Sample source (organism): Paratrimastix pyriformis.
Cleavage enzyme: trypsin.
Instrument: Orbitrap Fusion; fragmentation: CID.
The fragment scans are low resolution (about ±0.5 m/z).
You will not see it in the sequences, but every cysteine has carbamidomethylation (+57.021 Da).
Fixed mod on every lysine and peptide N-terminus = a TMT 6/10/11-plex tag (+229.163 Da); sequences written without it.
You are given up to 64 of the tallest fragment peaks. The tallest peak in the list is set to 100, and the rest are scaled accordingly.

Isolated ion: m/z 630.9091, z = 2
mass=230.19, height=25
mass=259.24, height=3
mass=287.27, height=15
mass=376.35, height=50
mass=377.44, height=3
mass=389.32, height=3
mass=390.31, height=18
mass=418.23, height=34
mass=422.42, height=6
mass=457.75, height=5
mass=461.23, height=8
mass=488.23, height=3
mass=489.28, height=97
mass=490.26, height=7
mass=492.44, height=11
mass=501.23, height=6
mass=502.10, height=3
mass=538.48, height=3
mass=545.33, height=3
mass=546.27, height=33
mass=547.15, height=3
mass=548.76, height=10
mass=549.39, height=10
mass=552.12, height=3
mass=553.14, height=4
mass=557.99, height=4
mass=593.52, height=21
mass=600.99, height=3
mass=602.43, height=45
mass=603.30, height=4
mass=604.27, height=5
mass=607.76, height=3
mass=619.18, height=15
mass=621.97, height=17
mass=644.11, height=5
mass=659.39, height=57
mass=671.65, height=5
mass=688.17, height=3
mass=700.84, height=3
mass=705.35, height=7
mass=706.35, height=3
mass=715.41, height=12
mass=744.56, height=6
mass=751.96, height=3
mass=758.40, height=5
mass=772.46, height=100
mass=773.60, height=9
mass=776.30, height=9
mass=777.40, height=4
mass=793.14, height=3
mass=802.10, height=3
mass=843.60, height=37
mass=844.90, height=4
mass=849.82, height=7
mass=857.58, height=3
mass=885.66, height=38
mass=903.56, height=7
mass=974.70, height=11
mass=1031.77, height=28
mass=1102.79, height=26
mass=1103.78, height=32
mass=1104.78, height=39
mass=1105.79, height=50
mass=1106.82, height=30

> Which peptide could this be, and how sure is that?
GMAGLILK
P(correct): 0.99
Other contenders: none

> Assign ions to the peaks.
259.24 → a1
287.27 → b1
376.35 → y1
377.44 → y1 13C
390.31 → a2
418.23 → b2
422.42 → y6++
461.23 → a3
489.28 → b3 or y2
546.27 → b4
547.15 → b4 13C
602.43 → y3
603.30 → y3 13C
621.97 → precursor-H2O++
659.39 → b5
715.41 → y4
744.56 → a6
772.46 → y5 or b6
843.60 → y6
857.58 → a7
885.66 → b7
974.70 → y7

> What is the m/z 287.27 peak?
mz=287.27; ion=b1; description=the first residue (G), charge 1+

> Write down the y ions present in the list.
y1, y3, y4, y6 and y7.

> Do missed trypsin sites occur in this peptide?
None were missed.